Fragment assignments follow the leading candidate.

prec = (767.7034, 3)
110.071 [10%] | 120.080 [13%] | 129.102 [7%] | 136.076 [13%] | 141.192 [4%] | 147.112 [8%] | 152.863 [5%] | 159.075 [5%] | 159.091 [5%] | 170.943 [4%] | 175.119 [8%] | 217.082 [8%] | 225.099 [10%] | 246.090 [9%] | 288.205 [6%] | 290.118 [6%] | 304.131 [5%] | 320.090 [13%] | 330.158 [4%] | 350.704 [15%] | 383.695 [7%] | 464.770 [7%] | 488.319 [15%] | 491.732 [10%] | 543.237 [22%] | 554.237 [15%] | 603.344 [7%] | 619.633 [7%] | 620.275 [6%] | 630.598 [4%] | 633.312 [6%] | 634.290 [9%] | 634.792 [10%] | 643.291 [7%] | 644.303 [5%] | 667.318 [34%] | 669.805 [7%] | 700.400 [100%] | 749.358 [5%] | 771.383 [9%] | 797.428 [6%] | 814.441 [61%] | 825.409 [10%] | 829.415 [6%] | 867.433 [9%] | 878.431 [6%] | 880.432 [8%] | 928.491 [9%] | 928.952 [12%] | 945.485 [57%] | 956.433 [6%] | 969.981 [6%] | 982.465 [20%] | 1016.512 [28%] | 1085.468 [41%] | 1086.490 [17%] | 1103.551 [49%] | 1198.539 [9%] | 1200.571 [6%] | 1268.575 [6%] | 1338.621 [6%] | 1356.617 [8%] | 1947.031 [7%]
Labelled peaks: 175.119 is y_1 | 288.205 is y_2 | 488.319 is y_4 | 603.344 is y_5 | 700.400 is y_6 | 350.704 is y_6^2 | 814.441 is y_7 | 945.485 is y_8 | 1016.512 is y_9 | 1103.551 is y_10 | 225.099 is b_2 | 554.237 is b_5 | 667.318 is b_6 | 383.695 is b_7^2 | 867.433 is b_8 | 982.465 is b_9 | 491.732 is b_9^2 | 1085.468 is b_10 | 543.237 is b_10^2 | 1198.539 is b_11 | 643.291 is b_12^2 | 1356.617 is b_13 | 797.428 is y_7-NH3 | 749.358 is b_7-NH3 | 1268.575 is b_12-NH3 | 634.290 is b_12-H2O^2 | 634.792 is b_12-NH3^2 | 1338.621 is b_13-H2O | 669.805 is b_13-H2O^2 | 159.075 is SA internal | 217.082 is TD internal | 246.090 is MN internal | 290.118 is SAM internal | 304.131 is CIS internal | 320.090 is TDC internal | 110.071 is imm. H
Candidate peptides:
  SHSNQLVTDCISAMNPDTVLR | near certain
Molecular formula: C94H157N29O34S2
Monoisotopic mass: 2300.0889 Da
Intensity explained: 76%
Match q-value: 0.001
Protein: 3'(2'),5'-bisphosphate nucleotidase 1 (Bpnt1, Q9Z0S1)
Organism: Mus musculus
Observed mass: 2300.088 Da

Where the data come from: Sample source (organism): Mus musculus. Sample conditions: material: primary myoblasts; genotype: floxed control (Tnf flox); time: 2 days differentiation; extract: cytoplasmic protein fraction. Enzyme: trypsin. Run on Orbitrap Exploris 480, fragmented with HCD.